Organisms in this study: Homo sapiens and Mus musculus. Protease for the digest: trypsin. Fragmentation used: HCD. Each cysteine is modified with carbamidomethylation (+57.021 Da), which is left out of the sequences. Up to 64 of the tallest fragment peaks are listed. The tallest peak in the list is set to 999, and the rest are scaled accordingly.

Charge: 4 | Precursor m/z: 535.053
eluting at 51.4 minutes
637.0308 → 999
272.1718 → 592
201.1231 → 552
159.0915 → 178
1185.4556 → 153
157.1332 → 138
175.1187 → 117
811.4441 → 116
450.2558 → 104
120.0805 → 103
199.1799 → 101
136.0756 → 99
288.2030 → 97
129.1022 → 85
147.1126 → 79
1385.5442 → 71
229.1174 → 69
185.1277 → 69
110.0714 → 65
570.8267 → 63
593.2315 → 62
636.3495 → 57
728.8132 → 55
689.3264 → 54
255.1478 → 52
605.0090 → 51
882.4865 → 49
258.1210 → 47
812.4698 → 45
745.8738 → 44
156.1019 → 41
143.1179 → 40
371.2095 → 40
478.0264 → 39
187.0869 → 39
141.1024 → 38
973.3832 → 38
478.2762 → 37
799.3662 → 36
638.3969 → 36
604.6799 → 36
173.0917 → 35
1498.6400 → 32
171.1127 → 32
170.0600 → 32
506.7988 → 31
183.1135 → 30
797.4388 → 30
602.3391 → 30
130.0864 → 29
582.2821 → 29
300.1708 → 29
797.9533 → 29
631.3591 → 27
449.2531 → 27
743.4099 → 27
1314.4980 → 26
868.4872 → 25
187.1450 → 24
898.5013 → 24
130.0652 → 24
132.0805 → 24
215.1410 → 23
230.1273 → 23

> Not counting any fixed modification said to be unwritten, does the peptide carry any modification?
No.

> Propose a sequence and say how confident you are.
DIPARVTLMQLPTRQEIR
Confidence: 0.99

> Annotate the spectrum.
637.0308 = y16+++, 201.1231 = a2, 175.1187 = y1, 450.2558 = y7++, 288.2030 = y2, 229.1174 = b2, 570.8267 = y9++, 636.3495 = y10++, 605.0090 = y15+++ iso1, 882.4865 = y7-NH3, 478.0264 = y16++++, 478.2762 = y16++++ iso1, 638.3969 = internal PARVTL, 604.6799 = y15+++, 506.7988 = y8++, 743.4099 = y12++, 187.1450 = internal TL-CO, 215.1410 = internal TL